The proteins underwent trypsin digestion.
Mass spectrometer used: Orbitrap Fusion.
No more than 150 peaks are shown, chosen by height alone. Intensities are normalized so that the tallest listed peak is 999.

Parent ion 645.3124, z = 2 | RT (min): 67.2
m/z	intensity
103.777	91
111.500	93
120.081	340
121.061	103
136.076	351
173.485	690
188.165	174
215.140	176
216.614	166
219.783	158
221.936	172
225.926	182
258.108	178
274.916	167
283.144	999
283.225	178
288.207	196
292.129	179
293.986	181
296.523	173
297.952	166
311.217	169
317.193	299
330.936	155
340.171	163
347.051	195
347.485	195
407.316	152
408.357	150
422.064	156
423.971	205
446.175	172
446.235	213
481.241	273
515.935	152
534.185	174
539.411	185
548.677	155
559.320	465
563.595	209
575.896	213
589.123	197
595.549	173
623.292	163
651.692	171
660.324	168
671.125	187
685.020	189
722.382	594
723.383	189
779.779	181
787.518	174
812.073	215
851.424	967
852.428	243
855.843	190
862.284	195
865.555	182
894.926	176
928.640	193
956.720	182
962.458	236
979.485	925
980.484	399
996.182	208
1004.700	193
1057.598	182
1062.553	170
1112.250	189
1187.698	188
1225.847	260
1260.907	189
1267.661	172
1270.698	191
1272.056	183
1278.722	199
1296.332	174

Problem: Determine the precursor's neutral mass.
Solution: Neutral mass: 1288.610 Da; formula: (m/z − 1.00728) × 2.

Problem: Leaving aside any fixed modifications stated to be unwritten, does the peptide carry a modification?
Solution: No modifications to list.

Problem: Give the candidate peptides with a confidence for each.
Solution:
- FYQEYIEAAR	confident

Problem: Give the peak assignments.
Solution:
283.144	a2
851.424	y7
979.485	y8
722.382	y6
559.320	y5
980.484	y8 M+1
136.076	imm. Y
120.081	imm. F
317.193	y3
481.241	y8-H2O^2
852.428	y7 M+1
962.458	y8-NH3
446.235	y4
723.383	y6 M+1